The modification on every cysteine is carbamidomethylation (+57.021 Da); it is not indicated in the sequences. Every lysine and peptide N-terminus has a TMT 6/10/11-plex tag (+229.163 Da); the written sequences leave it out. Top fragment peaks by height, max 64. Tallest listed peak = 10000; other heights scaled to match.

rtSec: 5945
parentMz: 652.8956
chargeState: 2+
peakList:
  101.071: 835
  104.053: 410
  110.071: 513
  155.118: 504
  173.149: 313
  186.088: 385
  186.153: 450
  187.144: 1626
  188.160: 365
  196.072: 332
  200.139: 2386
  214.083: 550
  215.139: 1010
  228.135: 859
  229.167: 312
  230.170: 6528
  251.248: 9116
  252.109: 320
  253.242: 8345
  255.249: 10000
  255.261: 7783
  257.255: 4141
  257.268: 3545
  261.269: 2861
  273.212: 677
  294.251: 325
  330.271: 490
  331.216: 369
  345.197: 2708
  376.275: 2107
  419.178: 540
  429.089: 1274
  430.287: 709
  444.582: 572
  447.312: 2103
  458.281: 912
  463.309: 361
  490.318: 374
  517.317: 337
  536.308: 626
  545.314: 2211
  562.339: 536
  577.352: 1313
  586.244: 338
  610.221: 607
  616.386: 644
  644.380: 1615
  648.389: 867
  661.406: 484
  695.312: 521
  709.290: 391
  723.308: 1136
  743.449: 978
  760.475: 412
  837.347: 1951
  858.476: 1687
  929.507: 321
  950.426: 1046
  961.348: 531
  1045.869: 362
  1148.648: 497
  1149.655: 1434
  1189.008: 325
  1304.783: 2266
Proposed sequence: DLSVVDAK, probability 0.99
Formula: C52[13C]8H103N11[15N]2O18
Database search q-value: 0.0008
Protein: L-2-hydroxyglutarate dehydrogenase, mitochondrial (A0A3Q2CI73)
Position in protein: 147-154
Marked peaks: tag ion = 230.17; b1 = 345.20; y1 = 376.28; a2 = 430.29; y2 = 447.31; b2 = 458.28; a3 = 517.32; b3 = 545.31; y3 = 562.34; a4 = 616.39; b4 = 644.38; y4 = 661.41; b5 = 743.45; y5 = 760.48; b6 = 858.48; b7 = 929.51; precursor = 1304.78

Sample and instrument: The sample under study is from Cyprinodon variegatus. Experimental condition: run type: fraction series; material: liver; sex: male; TMT mix: 5 ethinyl estradiol 100 ng/L pools and 5 solvent control (DMSO) pools; time: 7 days exposure. Peptides were generated by digestion with trypsin. Acquisition was done on LTQ Orbitrap Elite.